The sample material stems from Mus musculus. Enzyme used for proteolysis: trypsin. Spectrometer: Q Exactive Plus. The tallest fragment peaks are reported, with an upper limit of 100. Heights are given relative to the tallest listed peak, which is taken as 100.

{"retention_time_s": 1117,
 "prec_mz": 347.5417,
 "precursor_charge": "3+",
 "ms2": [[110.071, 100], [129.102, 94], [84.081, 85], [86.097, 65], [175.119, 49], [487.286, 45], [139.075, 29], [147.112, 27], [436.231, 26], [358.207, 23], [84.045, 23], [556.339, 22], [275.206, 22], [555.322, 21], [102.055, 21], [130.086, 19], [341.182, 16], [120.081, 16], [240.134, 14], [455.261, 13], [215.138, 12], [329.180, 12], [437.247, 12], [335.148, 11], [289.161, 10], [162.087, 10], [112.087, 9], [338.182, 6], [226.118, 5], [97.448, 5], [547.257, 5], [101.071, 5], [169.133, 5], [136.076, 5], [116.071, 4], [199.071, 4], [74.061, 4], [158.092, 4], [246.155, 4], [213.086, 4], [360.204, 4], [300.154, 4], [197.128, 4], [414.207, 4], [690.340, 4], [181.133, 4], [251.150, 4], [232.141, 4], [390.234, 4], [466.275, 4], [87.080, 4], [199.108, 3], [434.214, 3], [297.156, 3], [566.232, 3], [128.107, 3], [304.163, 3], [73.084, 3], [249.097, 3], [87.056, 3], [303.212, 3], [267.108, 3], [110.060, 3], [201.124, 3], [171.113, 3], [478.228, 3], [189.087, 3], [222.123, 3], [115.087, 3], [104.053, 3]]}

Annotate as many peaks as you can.
y1 +K (147.112); y1^2+ (74.061); y2 +K (275.206); y3 +D (390.234); y4 +P (487.286); b3 +KQT (358.207); b4 +P (455.261); y1-18 (129.102); y1-17 (130.086); b2-17 (240.134); b2-18^2+ (120.081); b3-17 (341.182); b4-18 (437.247); imm(Q-17) (84.045); imm(K-17) (84.081); imm(Q) (101.071)

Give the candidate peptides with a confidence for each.
KQTPVPDKK (prob. 0.99)

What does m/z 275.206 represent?
m/z 275.206 is assigned as y2, that is, the last 2 residues (KK), charge 1+.